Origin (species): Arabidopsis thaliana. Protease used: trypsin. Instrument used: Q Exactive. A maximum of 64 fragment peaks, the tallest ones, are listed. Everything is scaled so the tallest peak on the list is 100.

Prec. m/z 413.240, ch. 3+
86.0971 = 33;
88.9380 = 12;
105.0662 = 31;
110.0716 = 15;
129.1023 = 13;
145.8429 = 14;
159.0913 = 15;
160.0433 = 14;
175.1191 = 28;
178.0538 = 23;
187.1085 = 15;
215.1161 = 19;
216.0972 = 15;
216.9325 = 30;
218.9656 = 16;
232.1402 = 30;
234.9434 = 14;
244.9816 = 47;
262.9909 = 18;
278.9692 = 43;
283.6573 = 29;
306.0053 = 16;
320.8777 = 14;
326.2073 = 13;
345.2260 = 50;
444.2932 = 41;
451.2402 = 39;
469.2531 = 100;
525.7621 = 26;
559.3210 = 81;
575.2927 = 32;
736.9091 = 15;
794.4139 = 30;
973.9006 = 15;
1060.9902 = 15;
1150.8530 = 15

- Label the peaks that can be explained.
  469.2531,b5+
559.3210,y5+
345.2260,y3+
444.2932,y4+
451.2402,b5-H2O+
86.0971,imm L/I
794.4139,b8+
232.1402,y2+
283.6573,b6++
175.1191,y1+
215.1161,y2-NH3+

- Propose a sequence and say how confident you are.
    GARPSPIDVLGR - near certain

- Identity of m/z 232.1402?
  The identity of the m/z 232.1402 peak is y2+: the last 2 residues (GR), charge 1+.

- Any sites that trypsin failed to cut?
  The peptide contains none.

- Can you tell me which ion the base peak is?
  Peak at m/z 469.2531, assigned b5+: the first 5 residues (GARPS), charge 1+.

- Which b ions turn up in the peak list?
  b5, b6 and b8.